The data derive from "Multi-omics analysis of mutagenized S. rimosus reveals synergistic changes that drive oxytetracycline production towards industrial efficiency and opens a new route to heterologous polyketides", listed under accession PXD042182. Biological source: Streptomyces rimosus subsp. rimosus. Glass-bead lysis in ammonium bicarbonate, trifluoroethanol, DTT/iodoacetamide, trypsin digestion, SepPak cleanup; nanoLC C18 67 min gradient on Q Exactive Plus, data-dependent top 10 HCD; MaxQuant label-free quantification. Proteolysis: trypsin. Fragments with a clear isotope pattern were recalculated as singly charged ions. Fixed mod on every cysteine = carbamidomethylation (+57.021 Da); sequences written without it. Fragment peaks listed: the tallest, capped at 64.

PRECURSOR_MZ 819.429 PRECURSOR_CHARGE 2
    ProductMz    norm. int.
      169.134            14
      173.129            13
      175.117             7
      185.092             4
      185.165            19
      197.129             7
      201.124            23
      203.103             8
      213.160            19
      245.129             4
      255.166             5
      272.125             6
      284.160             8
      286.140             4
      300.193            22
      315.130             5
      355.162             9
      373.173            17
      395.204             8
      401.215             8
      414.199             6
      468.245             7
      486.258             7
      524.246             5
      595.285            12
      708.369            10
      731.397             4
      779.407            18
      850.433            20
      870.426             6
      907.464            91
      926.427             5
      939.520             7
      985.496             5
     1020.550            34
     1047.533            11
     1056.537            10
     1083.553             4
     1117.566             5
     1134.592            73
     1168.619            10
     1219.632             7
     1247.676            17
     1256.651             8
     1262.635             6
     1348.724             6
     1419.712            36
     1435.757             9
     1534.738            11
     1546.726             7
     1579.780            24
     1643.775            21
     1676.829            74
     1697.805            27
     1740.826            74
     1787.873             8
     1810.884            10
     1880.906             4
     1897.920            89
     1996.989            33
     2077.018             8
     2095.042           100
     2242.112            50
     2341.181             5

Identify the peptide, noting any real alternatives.
TTSTINLGAALAEYGR
P(correct): 0.99

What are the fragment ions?
y9+ = 907.464 | y11+ = 1134.592 | y10+ = 1020.550 | y7+ = 779.407 | y12+ = 1247.676 | b4-H2O+ = 373.173 | y5+ = 595.285 | y6+ = 708.369 | y14+ = 1435.757 | y3+ = 395.204 | b2+ = 203.103 | b5-H2O+ = 486.258 | y1+ = 175.117 | y13+ = 1348.724 | b3-H2O+ = 272.125 | y11-NH3+ = 1117.566 | y4+ = 524.246 | b2-H2O+ = 185.092 | b7+ = 731.397

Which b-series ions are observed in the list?
b2 and b7.

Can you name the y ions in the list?
y1, y3, y4, y5, y6, y7, y9, y10, y11, y12, y13 and y14.

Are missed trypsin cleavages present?
Count: 0.

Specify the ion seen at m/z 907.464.
The peak at m/z 907.464 is the ion y9+, which here means the last 9 residues (GAALAEYGR), charge 1+.